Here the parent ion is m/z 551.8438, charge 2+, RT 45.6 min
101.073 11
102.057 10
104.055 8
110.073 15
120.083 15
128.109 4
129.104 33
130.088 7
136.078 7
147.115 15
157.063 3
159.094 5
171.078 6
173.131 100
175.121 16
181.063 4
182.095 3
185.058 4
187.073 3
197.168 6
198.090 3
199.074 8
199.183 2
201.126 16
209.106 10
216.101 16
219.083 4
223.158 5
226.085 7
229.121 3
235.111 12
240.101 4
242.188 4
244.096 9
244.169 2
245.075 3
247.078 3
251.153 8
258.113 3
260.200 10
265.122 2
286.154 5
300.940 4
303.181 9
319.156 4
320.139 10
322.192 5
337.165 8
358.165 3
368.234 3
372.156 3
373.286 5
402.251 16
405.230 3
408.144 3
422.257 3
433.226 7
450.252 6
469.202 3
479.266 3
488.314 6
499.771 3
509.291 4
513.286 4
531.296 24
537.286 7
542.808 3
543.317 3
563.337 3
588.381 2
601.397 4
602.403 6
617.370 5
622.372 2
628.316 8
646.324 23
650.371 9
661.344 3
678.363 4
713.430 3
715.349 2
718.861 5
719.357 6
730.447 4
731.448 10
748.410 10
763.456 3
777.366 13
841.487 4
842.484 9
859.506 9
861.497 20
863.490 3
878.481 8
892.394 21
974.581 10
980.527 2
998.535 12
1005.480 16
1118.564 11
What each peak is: {"y1": 175.121, "y5": 617.370, "y6": 748.410, "y7": 861.497, "y8": 974.581, "b2": 242.188, "imm. E": 102.057, "imm. M": 104.055}
Match: KLLMTELVR [very likely, 90%]
Modifications: none; Formula: C49H91N13O13S; Theoretical neutral mass: 1101.6580 Da; Bonds covered: 5 of 8

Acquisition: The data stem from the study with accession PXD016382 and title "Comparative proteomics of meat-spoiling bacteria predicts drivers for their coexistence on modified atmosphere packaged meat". Conditions of this sample: material: bacterial cells; medium: meat simulation medium; time: exponential growth phase. Digest: trypsin. Spectra were recorded on Q Exactive HF-X using HCD fragmentation.